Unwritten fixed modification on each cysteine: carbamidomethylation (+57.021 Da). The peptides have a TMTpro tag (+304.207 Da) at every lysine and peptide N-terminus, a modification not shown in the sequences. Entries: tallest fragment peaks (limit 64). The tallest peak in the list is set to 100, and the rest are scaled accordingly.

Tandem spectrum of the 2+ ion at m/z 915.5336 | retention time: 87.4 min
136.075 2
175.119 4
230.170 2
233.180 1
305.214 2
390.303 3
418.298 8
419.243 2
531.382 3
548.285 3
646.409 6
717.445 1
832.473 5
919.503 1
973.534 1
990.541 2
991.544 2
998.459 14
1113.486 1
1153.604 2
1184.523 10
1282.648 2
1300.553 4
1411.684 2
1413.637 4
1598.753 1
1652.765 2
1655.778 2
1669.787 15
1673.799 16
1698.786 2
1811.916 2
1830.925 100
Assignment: LGLQDLFNSSK (0.60)
Observed mass: 1829.053 Da
Fragment matches:
cleaved tag	305.214
a1	390.303
b1	418.298

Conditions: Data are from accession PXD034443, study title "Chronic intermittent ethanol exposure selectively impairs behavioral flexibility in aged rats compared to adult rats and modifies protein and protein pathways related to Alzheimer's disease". Species of origin: Rattus norvegicus. Sample details: material: hippocampus; time: aged (70 weeks old at start); tmt mix: ethanol gavage and water gavage rats; fraction: 19. Enzyme: trypsin. Source instrument: Q Exactive HF.